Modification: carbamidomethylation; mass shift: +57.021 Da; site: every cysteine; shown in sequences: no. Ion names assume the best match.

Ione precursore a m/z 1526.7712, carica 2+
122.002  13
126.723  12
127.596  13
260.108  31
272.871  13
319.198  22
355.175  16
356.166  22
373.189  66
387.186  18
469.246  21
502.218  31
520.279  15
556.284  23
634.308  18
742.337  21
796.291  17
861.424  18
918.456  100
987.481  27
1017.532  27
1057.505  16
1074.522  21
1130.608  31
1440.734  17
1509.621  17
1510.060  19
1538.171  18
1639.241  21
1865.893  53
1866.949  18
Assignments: b2 at 260.108, y3 at 319.198, b3-18 at 355.175, b3-17 at 356.166, b3 at 373.189, int(LSGE) at 387.186, b4-17 at 469.246, b5-17 at 556.284, y6 at 634.308, b7-17 at 742.337, y8 at 861.424, y9 at 918.456, b9 at 987.481, y10 at 1017.532, b10-17 at 1057.505, b10 at 1074.522, y11 at 1130.608, y13 at 1440.734, y17 at 1865.893
Shortlist:
1) QMILSGELDSLPEQAFYLVGNIDEATAK, probable
Intensity explained: 73% | Bonds covered: 12 of 27 | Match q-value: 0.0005 | Source protein: ATP synthase subunit beta, chloroplastic (atpB, P06284) | Location: 457-484 | Organism: Marchantia polymorpha | Precursor neutral mass: 3051.528 Da | Stretches of unproven order: Q1-M2, L4-D9, P12-A15, F16-Y17, N21-I22, D23-A25, T26-K28

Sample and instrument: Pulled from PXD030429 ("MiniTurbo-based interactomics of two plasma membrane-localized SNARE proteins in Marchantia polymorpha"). The sample is from Marchantia polymorpha. Proteolytic enzyme: trypsin. Tandem mass spectra were obtained on Q Exactive by means of HCD fragmentation.